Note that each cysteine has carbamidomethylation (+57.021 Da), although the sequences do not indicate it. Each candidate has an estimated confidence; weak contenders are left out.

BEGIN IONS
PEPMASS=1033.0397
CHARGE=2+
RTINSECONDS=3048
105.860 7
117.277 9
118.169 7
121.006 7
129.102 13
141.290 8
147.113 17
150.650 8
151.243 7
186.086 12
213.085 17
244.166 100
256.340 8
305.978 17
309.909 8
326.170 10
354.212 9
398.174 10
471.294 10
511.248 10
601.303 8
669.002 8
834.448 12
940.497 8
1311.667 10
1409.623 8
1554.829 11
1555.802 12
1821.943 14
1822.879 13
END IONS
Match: ANPDLPILIRECSDVQPK
Confidence in the match: strong, 90%
Also possible: none close
Modifications: only the fixed ones; Theoretical neutral mass: 2064.0674 Da; Mass error: -1.2 ppm; Intensity explained: 64%; Bonds covered: 6 of 17; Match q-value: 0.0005; From protein: NADH dehydrogenase [ubiquinone] 1 alpha subcomplex subunit 2 (NDUFA2, O43678); Measured neutral mass: 2064.065 Da
Fragment matches: 129.10 = y1-H2O | 147.11 = y1 | 186.09 = b2 | 213.09 = internal PD | 244.17 = y2 | 326.17 = internal PDL | 354.21 = y3-H2O | 398.17 = b4 | 471.29 = y4 | 511.25 = b5 | 834.45 = y14++ | 940.50 = y16++ | 1554.83 = y13 | 1821.94 = b16

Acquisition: The sample comes from Homo sapiens. Cleavage enzyme: trypsin. Data were collected on Q Exactive HF.